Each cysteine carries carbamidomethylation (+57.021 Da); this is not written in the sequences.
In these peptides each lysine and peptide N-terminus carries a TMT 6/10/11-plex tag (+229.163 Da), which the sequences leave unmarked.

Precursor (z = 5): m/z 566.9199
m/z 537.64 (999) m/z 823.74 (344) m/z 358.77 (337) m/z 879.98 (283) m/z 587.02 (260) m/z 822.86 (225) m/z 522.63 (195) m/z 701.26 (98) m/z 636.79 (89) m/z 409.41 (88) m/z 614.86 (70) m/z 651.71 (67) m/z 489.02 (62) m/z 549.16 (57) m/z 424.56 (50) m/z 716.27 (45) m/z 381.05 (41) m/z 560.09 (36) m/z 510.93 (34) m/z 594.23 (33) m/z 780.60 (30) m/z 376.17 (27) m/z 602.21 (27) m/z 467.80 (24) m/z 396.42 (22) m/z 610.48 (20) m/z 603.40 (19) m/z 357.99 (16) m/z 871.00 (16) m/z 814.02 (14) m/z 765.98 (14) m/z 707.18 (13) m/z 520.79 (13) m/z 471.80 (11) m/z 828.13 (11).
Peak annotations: 376.17 y_1 +K; 489.02 y_4(2+) +ENK; 537.64 y_5(2+) +P; 780.60 y_9(2+); 409.41 b_3(2+) +ETK; 522.63 b_5(2+) +PE; 636.79 b_7(2+) +PM; 701.26 b_8(2+) +E; 822.86 b_10(2+) +ED
Suggested sequence: ETKPEPMEEDLPENKK (confidence 99%)
Elemental formula: C113[13C]16H212N24[15N]4O39S; Monoisotopic mass: 2829.5605 Da; Explained intensity: 49%; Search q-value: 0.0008

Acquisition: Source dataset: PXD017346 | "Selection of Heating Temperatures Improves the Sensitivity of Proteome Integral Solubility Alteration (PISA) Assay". The sample material stems from Homo sapiens. Sample conditions: material: cell line lysate. The digest was prepared with trypsin. Recorded with CID fragmentation (instrument: Orbitrap Fusion). Expect fragment mass errors of up to 0.5 m/z.